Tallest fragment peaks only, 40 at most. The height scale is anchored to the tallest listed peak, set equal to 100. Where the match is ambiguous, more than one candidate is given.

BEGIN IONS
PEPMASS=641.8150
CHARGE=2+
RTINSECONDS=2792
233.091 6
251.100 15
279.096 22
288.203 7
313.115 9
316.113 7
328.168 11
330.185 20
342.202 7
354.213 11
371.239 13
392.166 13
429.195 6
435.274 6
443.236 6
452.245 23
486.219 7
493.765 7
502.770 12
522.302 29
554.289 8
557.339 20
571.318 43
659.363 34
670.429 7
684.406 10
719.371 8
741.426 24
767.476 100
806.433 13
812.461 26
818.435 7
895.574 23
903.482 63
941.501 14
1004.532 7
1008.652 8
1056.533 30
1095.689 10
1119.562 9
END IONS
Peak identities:
251.100 a2
279.096 b2
330.185 y5²⁺
435.274 y3
443.236 y7-H2O²⁺
452.245 y7²⁺
493.765 y8-H2O²⁺
502.770 y8²⁺
522.302 y4
659.363 y5
806.433 y6
903.482 y7
1004.532 y8
1119.562 y9
First choice: YDTPFHSLFR
Certainty: almost certain
Mods: none
Molecular formula: C61H83N15O16
Mass error: +1.0 ppm
Explained intensity: 38%

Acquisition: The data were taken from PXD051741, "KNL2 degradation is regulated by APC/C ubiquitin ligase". Sample: Arabidopsis thaliana. Sample details: extract: IgG bead affinity purification, in-gel tryptic digest. Protease for the digest: trypsin. Spectra from maXis.